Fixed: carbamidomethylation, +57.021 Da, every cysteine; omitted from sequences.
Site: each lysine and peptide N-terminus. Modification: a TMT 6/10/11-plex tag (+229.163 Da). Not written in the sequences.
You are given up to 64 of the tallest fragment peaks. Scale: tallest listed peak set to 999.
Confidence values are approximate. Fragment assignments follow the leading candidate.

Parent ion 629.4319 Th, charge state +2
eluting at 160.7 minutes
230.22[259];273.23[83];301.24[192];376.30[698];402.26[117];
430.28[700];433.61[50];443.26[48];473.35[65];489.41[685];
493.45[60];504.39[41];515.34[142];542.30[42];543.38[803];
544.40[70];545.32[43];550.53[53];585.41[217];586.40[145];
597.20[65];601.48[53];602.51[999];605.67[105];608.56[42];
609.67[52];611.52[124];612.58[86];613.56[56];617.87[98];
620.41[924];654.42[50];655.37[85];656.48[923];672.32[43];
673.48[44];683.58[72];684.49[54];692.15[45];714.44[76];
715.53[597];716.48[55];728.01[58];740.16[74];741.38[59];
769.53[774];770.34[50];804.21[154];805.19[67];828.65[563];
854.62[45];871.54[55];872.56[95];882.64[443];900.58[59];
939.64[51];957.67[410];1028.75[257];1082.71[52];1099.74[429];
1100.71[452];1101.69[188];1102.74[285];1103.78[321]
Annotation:
- y_1, 376.30
- y_2, 489.41
- y_3, 602.51
- y_4, 715.53
- y_5, 828.65
- y_6, 957.67
- b_1, 301.24
- b_2, 430.28
- b_3, 543.38
- b_4, 656.48
- b_5, 769.53
- b_6, 882.64
- y_3-NH3, 585.41
- y_6-H2O, 939.64
- a_1, 273.23
- a_2, 402.26
- a_3, 515.34
- a_6, 854.62
- parent-H2O^2, 620.41
- b_3 iso1, 544.40
- y_4 iso1, 716.48
- b_5 iso1, 770.34
Possible identities:
1. AELILLK (speculative, 25%)
2. AELLLLK (speculative, 25%)
3. AEILLLK (speculative, 25%)
4. AEIILLK (speculative, 25%)

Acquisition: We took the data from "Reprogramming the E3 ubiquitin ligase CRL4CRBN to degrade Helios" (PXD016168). Origin (species): Homo sapiens. The sample: run type: fraction series; strain: Jurkat; material: cells; health: T-cell acute lymphoblastic leukemia cell line; time: 4 hours; tmt channels: vehicle (DMSO) x3, ALV1 1 µM, ALV2 1 µM; fraction: 7. Cleavage enzyme: trypsin. Run on Orbitrap Fusion Lumos, fragmented with CID. Fragment m/z values are accurate only to about 0.5.